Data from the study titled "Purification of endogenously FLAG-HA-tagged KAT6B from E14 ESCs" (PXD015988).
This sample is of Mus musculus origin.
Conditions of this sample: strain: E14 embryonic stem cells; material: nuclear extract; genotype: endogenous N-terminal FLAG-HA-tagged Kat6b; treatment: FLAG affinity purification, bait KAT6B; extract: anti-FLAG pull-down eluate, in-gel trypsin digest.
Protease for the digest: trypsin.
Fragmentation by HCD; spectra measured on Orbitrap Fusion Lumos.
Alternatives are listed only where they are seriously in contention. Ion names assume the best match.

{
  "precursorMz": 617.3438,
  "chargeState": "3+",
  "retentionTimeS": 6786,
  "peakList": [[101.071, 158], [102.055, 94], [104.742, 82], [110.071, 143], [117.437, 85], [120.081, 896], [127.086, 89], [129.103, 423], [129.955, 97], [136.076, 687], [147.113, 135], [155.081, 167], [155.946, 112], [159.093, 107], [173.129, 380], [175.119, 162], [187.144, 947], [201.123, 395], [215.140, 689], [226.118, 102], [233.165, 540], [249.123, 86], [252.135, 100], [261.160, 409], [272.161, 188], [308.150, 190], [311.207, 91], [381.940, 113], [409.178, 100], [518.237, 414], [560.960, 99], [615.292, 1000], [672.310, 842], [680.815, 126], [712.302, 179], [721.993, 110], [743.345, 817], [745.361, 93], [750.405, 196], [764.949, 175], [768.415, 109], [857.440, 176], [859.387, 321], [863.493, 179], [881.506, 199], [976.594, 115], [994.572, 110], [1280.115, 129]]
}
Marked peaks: 147.113 [y1 +K], 518.237 [y5], 615.292 [y6 +P], 308.150 [y6^2], 672.310 [y7 +G], 743.345 [y8 +A], 215.140 [b2 +TL], 272.161 [b3 +G], 768.415 [b9], 881.506 [b10 +I], 129.103 [y1-18], 750.405 [b9-18], 863.493 [b10-18], 976.594 [b11-18], 187.144 [a2], 127.086 [GP-28 internal], 155.081 [GP internal], 226.118 [PAG internal], 252.135 [GPP internal]
Candidates, best first:
1) TLGLGTPAGILLAGPPGC[+57.0215]GK 90%
Mods: carbamidomethylation on C18
Formula: C82H140N22O24S
Theoretical neutral mass: 1849.0132 Da
Precursor error: -1.9 ppm
Matched intensity: 52%
Bond coverage: 9 of 19
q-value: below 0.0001
Source protein: Nuclear valosin-containing protein-like (Nvl, Q9DBY8)
Protein positions: 608-627
Taxon: Mus musculus
Precursor neutral mass: 1849.010 Da